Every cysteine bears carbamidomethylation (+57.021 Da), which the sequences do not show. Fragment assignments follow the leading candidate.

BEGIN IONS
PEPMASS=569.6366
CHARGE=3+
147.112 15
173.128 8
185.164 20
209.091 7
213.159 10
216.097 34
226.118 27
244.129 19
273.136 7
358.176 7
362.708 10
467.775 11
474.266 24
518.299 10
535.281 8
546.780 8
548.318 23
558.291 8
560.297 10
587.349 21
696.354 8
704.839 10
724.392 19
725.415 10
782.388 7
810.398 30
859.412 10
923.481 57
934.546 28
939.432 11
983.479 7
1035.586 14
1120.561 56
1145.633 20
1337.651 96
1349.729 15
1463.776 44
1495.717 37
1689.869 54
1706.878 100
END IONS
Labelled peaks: [(147.112, "y1"), (226.118, "b2-H2O"), (244.129, "b2"), (362.708, "y7++"), (467.775, "y9++"), (474.266, "y5"), (518.299, "y10++"), (587.349, "y6"), (934.546, "y9"), (1035.586, "y10"), (1145.633, "y11-H2O"), (1349.729, "y12"), (1463.776, "y13")]
Ranking:
1) DKNWQTPLHIAAANK - 99%
Mods: none
Calculated mass: 1705.8900 Da
Precursor mass error: -1.2 ppm
Share of listed intensity explained: 28%
Bond coverage: 8 of 14
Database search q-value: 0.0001
Precursor neutral mass: 1705.888 Da
Order not fixed by the main ion series: D1-K2, W4-Q5, P7-L8, A11-N14

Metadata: Organism of origin: Mus musculus. Recorded for this sample: strain: GC-1 spermatogonial cell line; material: cell lysate; genotype: Flag-SENP8 overexpression; extract: anti-Flag immunoprecipitation, in-gel digest. The digestion used trypsin. Note that the instrument was Orbitrap Fusion Lumos. Fragments with a clear isotope pattern were recalculated as singly charged ions.